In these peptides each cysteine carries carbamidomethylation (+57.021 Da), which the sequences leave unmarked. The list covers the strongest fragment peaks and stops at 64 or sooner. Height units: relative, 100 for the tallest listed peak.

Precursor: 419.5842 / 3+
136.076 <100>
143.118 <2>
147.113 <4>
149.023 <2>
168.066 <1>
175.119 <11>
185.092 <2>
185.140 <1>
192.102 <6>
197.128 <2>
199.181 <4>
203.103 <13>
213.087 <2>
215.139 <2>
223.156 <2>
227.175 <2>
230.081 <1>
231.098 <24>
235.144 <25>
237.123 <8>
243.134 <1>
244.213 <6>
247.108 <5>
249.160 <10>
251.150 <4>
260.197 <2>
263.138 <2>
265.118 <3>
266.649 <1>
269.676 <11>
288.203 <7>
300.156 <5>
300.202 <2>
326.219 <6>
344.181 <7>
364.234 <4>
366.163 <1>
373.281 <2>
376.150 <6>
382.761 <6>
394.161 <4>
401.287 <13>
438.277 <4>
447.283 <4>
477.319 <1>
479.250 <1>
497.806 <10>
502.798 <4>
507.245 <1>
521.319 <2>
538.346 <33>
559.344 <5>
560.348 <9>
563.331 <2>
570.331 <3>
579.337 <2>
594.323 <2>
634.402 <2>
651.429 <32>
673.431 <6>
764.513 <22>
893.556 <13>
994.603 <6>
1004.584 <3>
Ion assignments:
* 136.076 = immonium Y
* 175.119 = y1
* 199.181 = II-CO internal
* 203.103 = TE-CO internal
* 213.087 = TE-H2O internal
* 215.139 = EI-CO internal
* 223.156 = IH-CO internal
* 227.175 = II internal
* 231.098 = TE internal
* 235.144 = a2
* 237.123 = YT-CO internal
* 243.134 = EI internal
* 247.108 = YT-H2O internal
* 251.150 = IH internal
* 263.138 = b2
* 265.118 = YT internal
* 269.676 = y4++
* 288.203 = y2
* 326.219 = y5++
* 344.181 = TEI internal
* 364.234 = IIH internal
* 376.150 = YTE-H2O internal
* 382.761 = y6++
* 394.161 = YTE internal
* 401.287 = y3
* 438.277 = y7-H2O++
* 447.283 = y7++
* 477.319 = IIHI internal
* 497.806 = y8++
* 507.245 = YTEI internal
* 521.319 = y4-NH3
* 538.346 = y4
* 570.331 = y9-H2O++
* 579.337 = y9++
* 634.402 = y5-NH3
* 651.429 = y5
* 764.513 = y6
* 893.556 = y7
* 994.603 = y8
ID: VYTEIIHIIR
Reliability: 99%
Not ruled out: -
Chemical formula: C59H97N15O15
Error: +1.5 ppm
Matched intensity: 83%
Bond coverage: 9 of 9
Measured neutral mass: 1255.731 Da

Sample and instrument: The biological material was derived from Entamoeba histolytica HM-1:IMSS. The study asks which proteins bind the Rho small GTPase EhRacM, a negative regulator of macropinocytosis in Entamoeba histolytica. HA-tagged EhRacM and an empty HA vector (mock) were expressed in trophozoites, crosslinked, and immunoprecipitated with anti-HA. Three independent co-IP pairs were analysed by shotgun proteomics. Experimental condition: strain: HM-1:IMSS; material: trophozoites; genotype: empty vector (pEhEx-HA mock); treatment: DSP crosslinking; medium: BIS medium; extract: anti-HA co-immunoprecipitation eluate. Proteins were subjected to digestion with trypsin. Instrument for these spectra: Orbitrap Fusion Lumos.